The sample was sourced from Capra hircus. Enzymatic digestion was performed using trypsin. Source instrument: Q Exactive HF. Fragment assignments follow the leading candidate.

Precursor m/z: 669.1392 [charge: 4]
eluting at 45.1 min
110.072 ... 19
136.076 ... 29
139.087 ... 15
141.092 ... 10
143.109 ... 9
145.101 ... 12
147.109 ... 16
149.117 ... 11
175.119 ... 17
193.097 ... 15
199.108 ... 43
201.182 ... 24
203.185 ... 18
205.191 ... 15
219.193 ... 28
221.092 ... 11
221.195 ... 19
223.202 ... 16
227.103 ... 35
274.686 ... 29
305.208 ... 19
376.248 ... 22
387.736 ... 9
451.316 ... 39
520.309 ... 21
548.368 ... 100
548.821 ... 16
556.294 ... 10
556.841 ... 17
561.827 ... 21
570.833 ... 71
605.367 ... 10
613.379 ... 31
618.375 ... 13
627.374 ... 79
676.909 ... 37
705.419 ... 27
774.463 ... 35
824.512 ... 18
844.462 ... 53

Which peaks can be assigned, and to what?
548.37 y2
627.37 b6^2
570.83 b5^2
844.46 b10^2
199.11 internal PE-28
451.32 y1
676.91 b7^2
774.46 y4
227.10 internal PE
136.08 Y immonium
274.69 y2^2
705.42 b8^2
561.83 b5-18^2
520.31 b4^2
305.21 whole tag
193.10 internal GY-28
618.38 b6-18^2
221.09 internal GY
387.74 y4^2

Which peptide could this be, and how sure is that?
[iTRAQ8plex]-K[iTRAQ8plex]GMNTLVGYDLVPEPK[iTRAQ8plex] (confident, 99%)

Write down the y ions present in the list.
y1, y2 and y4.